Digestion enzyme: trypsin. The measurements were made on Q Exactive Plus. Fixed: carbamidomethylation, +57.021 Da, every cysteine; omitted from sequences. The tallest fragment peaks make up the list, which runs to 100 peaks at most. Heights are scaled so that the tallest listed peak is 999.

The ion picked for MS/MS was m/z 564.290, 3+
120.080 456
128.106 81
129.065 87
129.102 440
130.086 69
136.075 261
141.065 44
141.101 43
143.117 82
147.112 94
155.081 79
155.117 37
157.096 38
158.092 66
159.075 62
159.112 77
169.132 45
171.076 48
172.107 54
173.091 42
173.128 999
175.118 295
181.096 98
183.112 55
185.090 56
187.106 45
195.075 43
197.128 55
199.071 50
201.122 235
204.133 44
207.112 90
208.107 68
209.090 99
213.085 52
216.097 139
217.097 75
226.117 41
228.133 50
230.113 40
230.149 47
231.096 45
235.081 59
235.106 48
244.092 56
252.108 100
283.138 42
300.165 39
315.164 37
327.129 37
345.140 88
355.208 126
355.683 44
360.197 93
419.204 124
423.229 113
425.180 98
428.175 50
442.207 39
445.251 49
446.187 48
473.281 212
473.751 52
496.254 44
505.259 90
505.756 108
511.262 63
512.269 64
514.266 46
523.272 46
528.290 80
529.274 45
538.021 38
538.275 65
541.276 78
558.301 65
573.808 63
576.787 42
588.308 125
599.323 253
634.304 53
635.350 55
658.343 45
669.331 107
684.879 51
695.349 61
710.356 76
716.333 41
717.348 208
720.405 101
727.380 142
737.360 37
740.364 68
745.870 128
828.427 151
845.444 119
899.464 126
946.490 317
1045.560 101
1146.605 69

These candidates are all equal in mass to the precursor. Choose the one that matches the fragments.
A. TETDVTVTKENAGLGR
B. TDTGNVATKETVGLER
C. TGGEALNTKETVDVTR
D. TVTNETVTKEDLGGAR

D, namely TVTNETVTKEDLGGAR.

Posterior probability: 99%
Peak labels: 158.092 (y1-NH3); 173.128 (a2); 175.118 (y1); 183.112 (b2-H2O); 201.122 (b2); 228.133 (int. LGG); 315.164 (int. VTN); 327.129 (int. TNE-H2O); 345.140 (int. TNE); 360.197 (y4); 423.229 (y8++); 446.187 (int. TNET); 473.281 (y5); 473.751 (y9++); 573.808 (y11++); 588.308 (y6); 695.349 (y13++); 717.348 (y7); 737.360 (y14-NH3++); 745.870 (y14++); 845.444 (y8); 946.490 (y9); 1045.560 (y10); 1146.605 (y11)